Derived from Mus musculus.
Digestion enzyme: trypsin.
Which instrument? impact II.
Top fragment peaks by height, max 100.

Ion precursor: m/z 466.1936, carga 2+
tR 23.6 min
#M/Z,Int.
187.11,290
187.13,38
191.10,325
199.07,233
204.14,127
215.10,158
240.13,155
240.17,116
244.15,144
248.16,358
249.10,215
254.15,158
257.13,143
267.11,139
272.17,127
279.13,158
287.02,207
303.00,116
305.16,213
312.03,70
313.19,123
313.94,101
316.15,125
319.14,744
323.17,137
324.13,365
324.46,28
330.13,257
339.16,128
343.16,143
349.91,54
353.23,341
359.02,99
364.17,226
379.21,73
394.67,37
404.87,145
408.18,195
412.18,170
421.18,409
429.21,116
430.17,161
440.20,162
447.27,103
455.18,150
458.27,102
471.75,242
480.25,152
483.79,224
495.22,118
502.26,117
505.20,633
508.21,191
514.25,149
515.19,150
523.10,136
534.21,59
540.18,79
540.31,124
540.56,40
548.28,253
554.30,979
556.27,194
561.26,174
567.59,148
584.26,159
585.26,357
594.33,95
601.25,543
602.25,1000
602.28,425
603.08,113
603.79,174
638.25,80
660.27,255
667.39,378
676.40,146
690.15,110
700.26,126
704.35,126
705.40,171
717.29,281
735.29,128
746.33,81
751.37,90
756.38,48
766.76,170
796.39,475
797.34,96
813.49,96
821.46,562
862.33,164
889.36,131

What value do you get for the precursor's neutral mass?
930.373 Da, where the mass equals 2 times (m/z − 1.00728).

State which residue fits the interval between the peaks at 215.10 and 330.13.
Taking the difference yields 115.03, in agreement with aspartate (D), residue mass 115.03.

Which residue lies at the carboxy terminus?
Y, tyrosine.

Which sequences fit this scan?
  DVDPGEHY: 90%

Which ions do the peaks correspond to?
a2 at 187.11, b2 at 215.10, y2 at 319.14, b3 at 330.13, y3-H2O at 430.17, y4 at 505.20, y5-H2O at 584.26, y5 at 602.25, y6 at 717.29

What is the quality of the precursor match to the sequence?
Calculated m/z: 466.1932; error: +0.8 ppm.